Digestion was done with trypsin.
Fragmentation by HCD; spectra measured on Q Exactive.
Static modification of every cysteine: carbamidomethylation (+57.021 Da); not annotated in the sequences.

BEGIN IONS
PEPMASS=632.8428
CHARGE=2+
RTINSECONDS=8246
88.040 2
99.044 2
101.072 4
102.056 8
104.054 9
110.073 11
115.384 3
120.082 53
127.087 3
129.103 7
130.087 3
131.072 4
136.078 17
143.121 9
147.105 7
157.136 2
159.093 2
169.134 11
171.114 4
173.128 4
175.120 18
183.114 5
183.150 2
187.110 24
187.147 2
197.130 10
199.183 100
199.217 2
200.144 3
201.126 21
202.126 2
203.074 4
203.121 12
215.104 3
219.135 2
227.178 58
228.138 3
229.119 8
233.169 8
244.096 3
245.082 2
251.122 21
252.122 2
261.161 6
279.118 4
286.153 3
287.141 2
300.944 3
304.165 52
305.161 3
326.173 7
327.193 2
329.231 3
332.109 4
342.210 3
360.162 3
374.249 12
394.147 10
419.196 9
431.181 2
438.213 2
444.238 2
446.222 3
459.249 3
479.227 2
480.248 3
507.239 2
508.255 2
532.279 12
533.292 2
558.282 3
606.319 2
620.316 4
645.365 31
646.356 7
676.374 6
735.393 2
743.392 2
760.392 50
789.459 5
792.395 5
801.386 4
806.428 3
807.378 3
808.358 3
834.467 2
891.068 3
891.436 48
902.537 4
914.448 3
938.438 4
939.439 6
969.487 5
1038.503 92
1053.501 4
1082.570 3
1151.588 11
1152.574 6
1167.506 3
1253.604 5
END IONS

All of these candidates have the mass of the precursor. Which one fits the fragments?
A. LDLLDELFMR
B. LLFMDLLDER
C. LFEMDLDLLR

Answer: B (LLFMDLLDER).

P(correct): 99%
Ion assignments: [(88.040, "immonium D"), (102.056, "immonium E"), (104.054, "immonium M"), (120.082, "immonium F"), (175.120, "y1"), (199.183, "a2"), (201.126, "internal DL-CO"), (227.178, "b2"), (229.119, "internal DL"), (233.169, "internal LF-CO"), (251.122, "internal FM-CO"), (261.161, "internal LF"), (279.118, "internal FM"), (286.153, "y2-H2O"), (287.141, "y2-NH3"), (304.165, "y2"), (360.162, "internal MDL"), (374.249, "b3"), (394.147, "internal FMD"), (419.196, "y3"), (446.222, "y7²⁺"), (532.279, "y4"), (620.316, "b5"), (645.365, "y5"), (760.392, "y6"), (891.436, "y7"), (1038.503, "y8"), (1151.588, "y9")]